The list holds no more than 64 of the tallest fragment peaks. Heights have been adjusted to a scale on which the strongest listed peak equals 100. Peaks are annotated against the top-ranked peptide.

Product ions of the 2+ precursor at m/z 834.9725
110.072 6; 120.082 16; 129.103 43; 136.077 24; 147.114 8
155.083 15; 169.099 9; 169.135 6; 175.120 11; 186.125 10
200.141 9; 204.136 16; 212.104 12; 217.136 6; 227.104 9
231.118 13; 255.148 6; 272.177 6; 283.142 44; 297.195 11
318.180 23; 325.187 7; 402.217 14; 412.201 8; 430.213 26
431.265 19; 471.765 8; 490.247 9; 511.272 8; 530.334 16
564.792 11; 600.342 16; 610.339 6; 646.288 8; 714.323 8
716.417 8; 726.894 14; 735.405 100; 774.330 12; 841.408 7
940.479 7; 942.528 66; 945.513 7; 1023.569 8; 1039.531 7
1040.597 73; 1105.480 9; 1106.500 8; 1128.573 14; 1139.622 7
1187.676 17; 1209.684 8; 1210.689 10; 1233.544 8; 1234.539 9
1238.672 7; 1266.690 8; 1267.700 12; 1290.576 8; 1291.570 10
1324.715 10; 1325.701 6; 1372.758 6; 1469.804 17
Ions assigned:
735.405: y13^2
1040.597: y9
283.142: PGQ internal
129.103: y1-18
430.213: PGQF internal
318.180: y3
431.265: y4
1469.804: y13
1187.676: y10
530.334: y5
120.082: imm. F
204.136: y2
726.894: y13-17^2
297.195: b3
186.125: y2-18
1210.689: a11
200.141: b2
412.201: PWQ internal
1023.569: y9-17
511.272: PWQV internal
147.114: y1
1238.672: b11
1372.758: y12
610.339: PWQVV internal
Assignment: AKPGQFPWQVVLNGK 99%
Elemental formula: C79H121N21O19
Error: +9.4 ppm
Protein: Coagulation factor IX (F9, P00740)
Position in protein: 233-247
Protein's organism: Homo sapiens
Neutral mass: 1667.930 Da
Residues whose order the peaks leave open: A1-K2, G4-Q5, P7-V10

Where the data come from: Species sampled: Homo sapiens. How were the ions fragmented? By HCD.